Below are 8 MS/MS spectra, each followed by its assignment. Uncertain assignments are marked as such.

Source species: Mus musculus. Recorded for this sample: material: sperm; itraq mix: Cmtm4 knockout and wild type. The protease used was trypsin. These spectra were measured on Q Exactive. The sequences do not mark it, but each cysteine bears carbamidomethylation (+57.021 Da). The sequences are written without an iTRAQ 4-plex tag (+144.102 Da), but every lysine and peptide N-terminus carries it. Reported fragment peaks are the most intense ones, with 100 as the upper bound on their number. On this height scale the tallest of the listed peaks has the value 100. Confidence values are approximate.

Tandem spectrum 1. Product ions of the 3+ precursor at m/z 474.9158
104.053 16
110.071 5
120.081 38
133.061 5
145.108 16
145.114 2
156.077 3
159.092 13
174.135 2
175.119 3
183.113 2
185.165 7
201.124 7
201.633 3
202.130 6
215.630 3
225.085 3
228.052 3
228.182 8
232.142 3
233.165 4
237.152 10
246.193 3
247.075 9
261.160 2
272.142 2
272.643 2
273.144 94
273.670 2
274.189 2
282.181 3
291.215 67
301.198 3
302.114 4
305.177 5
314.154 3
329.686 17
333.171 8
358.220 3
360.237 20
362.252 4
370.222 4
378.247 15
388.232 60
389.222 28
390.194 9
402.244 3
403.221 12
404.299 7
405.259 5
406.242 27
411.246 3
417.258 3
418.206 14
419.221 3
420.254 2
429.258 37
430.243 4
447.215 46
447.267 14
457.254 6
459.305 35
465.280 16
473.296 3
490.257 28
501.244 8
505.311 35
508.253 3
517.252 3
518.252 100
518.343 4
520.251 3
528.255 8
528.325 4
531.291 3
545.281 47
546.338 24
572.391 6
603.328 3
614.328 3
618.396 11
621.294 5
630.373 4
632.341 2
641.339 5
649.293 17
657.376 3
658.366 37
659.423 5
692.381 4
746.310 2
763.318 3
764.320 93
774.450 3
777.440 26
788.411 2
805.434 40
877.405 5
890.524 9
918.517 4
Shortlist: none found

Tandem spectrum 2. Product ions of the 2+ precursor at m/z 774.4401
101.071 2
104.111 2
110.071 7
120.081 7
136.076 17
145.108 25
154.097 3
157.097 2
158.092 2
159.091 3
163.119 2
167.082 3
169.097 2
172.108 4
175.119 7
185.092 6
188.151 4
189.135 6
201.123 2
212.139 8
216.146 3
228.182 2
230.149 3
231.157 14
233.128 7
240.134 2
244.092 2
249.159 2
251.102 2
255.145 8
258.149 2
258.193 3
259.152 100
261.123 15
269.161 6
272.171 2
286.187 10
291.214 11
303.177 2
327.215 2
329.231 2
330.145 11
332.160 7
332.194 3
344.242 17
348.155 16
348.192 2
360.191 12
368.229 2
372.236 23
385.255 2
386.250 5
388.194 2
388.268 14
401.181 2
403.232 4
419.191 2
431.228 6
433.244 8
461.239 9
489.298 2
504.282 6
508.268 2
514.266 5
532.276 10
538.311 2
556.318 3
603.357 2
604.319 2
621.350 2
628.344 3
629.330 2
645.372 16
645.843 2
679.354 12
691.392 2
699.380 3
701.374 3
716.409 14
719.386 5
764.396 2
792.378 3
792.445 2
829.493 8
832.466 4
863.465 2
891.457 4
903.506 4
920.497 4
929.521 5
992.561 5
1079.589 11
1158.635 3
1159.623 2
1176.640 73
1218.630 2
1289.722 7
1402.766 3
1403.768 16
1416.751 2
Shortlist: {"NIPSYIAPYVPR(+14.02)": "fairly confident, 85%", "anything else": "doubtful, 15%"}
Explained peaks: b1 (259.15), y10 (1176.64), intact tag (145.11), b2 (372.24), Y immonium (136.08), a2 (344.24), int(PSY) (348.16), y5 (645.37), int(PY) (261.12), a1 (231.16), y6 (716.41), int(PYV) (360.19), int(PSY-H2O) (330.15), y9 (1079.59), int(PSYIA) (532.28), y2 (286.19), int(IPSY) (461.24), y7 (829.49), y11 (1289.72), int(PY-CO) (233.13), int(APY) (332.16), y2-NH3 (269.16), int(PS) (185.09), y1 (189.14), int(APYV) (431.23), y8 (992.56), b5 (719.39), y1-NH3 (172.11), b7 (903.51), b6 (832.47), y6-NH3 (699.38), b4 (556.32), b5-H2O (701.37), int(PS-H2O) (167.08), y10-H2O (1158.64), y5-NH3 (628.34), a5 (691.39), y10-NH3 (1159.62), b4-H2O (538.31), int(PSYIAP) (629.33), int(PS-CO) (157.10), y3 (385.26), y3-NH3 (368.23), int(YIA) (348.19), int(AP) (169.10), int(SY) (251.10)

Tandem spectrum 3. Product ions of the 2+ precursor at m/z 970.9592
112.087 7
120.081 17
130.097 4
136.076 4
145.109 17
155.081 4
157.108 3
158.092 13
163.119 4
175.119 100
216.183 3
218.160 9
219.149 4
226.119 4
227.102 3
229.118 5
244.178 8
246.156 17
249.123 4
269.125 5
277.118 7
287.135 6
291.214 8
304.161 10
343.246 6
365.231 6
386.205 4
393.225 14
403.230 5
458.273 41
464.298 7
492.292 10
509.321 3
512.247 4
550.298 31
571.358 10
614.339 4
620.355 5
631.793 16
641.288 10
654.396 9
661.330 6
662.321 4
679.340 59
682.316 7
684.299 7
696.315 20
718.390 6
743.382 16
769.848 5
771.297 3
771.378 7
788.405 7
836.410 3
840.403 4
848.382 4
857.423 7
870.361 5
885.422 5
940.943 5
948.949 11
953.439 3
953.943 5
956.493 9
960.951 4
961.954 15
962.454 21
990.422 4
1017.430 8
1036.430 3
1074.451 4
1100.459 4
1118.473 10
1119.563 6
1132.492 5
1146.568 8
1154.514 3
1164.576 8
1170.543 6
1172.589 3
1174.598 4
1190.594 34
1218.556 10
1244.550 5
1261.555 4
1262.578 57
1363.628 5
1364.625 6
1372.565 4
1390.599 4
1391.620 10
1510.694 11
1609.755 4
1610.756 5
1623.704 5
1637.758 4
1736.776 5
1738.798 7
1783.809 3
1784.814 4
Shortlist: {"TFVQENVYDEFVER and a sodium ion in place of a proton (+21.982 Da), position not fixed by the fragments": "fairly confident, 90%"}
Explained peaks: y1 (175.12), y5 (679.34), b9 (1262.58), y4 (550.30), p-NH3²⁺ (962.45), intact tag (145.11), b1 (246.16), F immonium (120.08), a5 (743.38), p-H2O²⁺ (961.95), b2 (393.23), y1-NH3 (158.09), b3 (492.29), y2 (304.16), b10 (1391.62), a1 (218.16), a6 (857.42), R-NH3 immonium (112.09), a3 (464.30), b5 (771.38), int(EF) (277.12), y9 (1170.54), y2-NH3 (287.14), y5-H2O (661.33), a10 13C (1364.63), a2 (365.23), b4 (620.36), b6 (885.42), y3 (403.23), int(VE) (229.12), a12 13C (1610.76), a10 (1363.63), a12 (1609.76), int(EF-CO) (249.12), y3-NH3 (386.21), b12 (1637.76), y13²⁺ (848.38), Y immonium (136.08), y1-H2O (157.11)

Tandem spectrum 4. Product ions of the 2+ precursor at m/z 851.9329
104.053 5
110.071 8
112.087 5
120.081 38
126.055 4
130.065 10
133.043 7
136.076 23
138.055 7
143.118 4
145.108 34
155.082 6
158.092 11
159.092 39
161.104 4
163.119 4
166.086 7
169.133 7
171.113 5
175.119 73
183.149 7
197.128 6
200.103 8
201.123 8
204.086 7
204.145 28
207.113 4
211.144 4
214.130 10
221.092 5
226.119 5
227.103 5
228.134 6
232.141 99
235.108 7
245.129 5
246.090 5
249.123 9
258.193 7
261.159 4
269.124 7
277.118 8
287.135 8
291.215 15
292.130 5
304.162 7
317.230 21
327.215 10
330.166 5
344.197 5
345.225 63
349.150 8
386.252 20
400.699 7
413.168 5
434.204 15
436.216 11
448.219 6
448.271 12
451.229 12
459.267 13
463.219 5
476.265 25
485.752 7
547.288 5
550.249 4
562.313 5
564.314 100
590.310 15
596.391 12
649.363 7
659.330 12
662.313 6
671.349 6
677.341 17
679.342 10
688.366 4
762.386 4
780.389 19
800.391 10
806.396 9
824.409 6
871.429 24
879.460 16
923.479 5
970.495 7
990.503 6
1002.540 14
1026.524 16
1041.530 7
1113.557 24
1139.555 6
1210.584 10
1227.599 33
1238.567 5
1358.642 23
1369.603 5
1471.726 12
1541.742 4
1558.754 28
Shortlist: {"SIMNSFVTDIFER": "confident, 99%"}
Explained peaks: y4 (564.31), b1 (232.14), y1 (175.12), b2 (345.23), F immonium (120.08), intact tag (145.11), y10 (1227.60), a1 (204.15), b3 (476.27), y9 (1113.56), y11 (1358.64), a2 (317.23), y6 (780.39), b5 (677.34), y8 (1026.52), y7 (879.46), y3-NH3 (434.20), b4 (590.31), b5-H2O (659.33), a3 (448.27), y3 (451.23), y12 (1471.73), y1-NH3 (158.09), y10-NH3 (1210.58), b2-H2O (327.22), y5 (679.34), b6-H2O (806.40), int(FE-CO) (249.12), int(NSF) (349.15), y2-NH3 (287.14), int(FE) (277.12), int(VT) (201.12), y2 (304.16), int(SF) (235.11), b6 (824.41), b9 (1139.56), int(NSFV) (448.22), y5-NH3 (662.31), int(MN) (246.09), a4 (562.31), int(TDI) (330.17), int(FVTD) (463.22), y4-NH3 (547.29), b7 (923.48), R-NH3 immonium (112.09), M immonium (104.05), int(IF) (261.16), int(SF-CO) (207.11)

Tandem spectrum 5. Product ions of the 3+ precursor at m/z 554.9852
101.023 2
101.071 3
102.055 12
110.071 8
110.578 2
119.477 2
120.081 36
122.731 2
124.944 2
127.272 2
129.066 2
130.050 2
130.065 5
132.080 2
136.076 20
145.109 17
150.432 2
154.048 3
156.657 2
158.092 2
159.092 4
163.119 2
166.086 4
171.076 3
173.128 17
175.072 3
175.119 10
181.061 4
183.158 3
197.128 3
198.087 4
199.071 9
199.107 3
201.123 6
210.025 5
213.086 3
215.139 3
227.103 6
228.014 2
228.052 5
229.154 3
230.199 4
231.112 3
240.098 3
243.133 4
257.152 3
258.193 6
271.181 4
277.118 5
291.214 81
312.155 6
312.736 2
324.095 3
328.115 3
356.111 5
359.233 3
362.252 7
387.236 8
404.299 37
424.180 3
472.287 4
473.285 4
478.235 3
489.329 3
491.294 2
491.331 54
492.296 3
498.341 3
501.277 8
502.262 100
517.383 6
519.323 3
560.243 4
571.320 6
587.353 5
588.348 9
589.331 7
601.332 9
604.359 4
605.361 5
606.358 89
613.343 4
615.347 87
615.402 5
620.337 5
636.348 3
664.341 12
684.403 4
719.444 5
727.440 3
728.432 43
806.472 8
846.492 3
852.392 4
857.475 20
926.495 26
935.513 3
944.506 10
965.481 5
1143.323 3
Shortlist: {"LEDILESIN(+0.98)SIK": "confident, 99%"}
Explained peaks: b3 (502.26), y4 (606.36), b4 (615.35), y1 (291.21), y3 (491.33), b5 (728.43), y2 (404.30), b7-H2O (926.50), b6 (857.48), intact tag (145.11), int(SI-CO) (173.13), E immonium (102.06), b7 (944.51), y4-H2O (588.35), b2 (387.24), y6 (806.47), y4-NH3 (589.33), b1 (258.19), int(SI) (201.12), a4 (587.35), y5 (719.44), int(LE) (243.13), a1 (230.20), y7 (935.51), int(LE-CO) (215.14)

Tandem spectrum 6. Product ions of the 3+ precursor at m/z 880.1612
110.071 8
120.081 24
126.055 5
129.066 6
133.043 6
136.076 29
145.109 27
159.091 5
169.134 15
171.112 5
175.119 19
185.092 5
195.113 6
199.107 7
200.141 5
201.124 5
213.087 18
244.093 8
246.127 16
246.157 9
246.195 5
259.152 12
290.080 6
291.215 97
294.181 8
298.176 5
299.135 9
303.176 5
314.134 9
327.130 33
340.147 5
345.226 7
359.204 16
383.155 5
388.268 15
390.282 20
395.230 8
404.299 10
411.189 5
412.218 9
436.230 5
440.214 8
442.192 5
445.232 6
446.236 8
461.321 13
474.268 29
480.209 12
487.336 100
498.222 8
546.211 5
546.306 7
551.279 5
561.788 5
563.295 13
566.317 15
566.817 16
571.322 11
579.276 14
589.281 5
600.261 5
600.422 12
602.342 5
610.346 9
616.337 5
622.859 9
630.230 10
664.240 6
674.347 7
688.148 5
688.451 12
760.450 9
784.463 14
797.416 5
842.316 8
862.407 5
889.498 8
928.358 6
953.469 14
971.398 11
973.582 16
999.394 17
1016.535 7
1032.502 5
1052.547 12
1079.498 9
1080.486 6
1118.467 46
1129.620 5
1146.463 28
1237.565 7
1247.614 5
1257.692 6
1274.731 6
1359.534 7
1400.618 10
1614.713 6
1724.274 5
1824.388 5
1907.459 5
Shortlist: {"TVEPPESSVPPVTSIGIDNLGLK selected as M+1": "confident, 99%"}
Explained peaks: y1 (291.22), b3 (474.27), intact tag (145.11), y8 (973.58), b8-H2O (953.47), y14²⁺ (784.46), y3 (461.32), b9-H2O (1052.55), y5 (688.45), b4 (571.32), y2 (404.30), int(PES) (314.13), b1 (246.16), int(VPP) (294.18), int(PPVT) (395.23), int(PPESS) (498.22), b2 (345.23), b6 (797.42), int(PPES) (411.19), int(PVT) (298.18)

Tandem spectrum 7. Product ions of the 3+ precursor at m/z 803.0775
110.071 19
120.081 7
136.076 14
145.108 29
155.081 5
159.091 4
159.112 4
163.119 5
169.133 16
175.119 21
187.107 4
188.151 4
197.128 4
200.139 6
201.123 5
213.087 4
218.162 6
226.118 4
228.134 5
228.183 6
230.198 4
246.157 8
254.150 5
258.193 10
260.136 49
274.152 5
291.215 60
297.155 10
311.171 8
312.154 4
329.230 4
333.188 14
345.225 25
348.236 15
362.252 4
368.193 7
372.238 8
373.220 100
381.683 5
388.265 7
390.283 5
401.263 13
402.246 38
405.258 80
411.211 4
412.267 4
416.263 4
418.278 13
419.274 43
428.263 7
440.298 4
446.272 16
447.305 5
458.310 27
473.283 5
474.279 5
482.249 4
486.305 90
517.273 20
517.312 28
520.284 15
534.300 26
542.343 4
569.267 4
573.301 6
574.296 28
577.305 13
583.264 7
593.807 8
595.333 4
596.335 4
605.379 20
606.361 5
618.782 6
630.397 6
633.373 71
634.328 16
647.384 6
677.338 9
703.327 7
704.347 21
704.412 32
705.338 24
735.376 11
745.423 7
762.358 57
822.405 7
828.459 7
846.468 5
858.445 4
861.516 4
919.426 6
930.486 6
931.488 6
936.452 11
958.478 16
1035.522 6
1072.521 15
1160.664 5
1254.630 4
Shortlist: {"LSGDGMGPVNISVVNSTGGN(+0.98)GGK selected as M+1": "fairly confident, 90%"}
Explained peaks: y3 (405.26), y1 (291.22), b7 (762.36), b3 (402.25), intact tag (145.11), b5 (574.30), b2 (345.23), b6 (705.34), b4 (517.27), b9 (958.48), y6 (634.33), b10 (1072.52), y2 (348.24), y4 (520.28), y5 (577.31), y7 (735.38), y9 (936.45), b1 (258.19), a6 (677.34), int(PVN) (311.17), y8 (822.41), y7²⁺ (368.19), y10 (1035.52), y9-NH3 (919.43), a9 13C (931.49), a9 (930.49), int(GPV) (254.15), a1 (230.20), b12-H2O (1254.63)

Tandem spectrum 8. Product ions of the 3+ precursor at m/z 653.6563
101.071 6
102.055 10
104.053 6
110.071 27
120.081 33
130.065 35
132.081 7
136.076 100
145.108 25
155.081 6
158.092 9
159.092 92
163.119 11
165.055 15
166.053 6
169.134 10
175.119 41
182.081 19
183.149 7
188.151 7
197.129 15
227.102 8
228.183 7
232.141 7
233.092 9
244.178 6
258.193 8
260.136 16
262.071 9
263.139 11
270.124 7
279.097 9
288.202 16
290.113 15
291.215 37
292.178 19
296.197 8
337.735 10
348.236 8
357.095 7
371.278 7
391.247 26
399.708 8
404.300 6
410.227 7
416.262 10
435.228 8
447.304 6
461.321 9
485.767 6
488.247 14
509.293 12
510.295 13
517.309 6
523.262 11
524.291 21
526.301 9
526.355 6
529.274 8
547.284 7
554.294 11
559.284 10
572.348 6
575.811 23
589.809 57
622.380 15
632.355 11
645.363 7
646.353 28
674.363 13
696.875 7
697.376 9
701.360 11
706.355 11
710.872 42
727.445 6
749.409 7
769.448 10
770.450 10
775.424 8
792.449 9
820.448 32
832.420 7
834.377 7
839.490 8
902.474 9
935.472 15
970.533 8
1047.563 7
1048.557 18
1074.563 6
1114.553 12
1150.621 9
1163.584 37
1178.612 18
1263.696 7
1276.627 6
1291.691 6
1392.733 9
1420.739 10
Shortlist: {"SYQLRPGTMIEWGNY": "confident, 99%"}
Explained peaks: Y immonium (136.08), W immonium (159.09), b9²⁺ (589.81), b11²⁺ (710.87), b10²⁺ (646.35), intact tag (145.11), b8²⁺ (524.29), y1 (182.08), b9 (1178.61), b3 (523.26), b11 (1420.74), E immonium (102.06), a9 (1150.62), a11 (1392.73), b5 (792.45), y2-NH3 (279.10), b5-NH3 (775.42), a10 (1263.70), b1 (232.14), b8 (1047.56), b13²⁺ (832.42), Q immonium (101.07), b10 (1291.69), M immonium (104.05)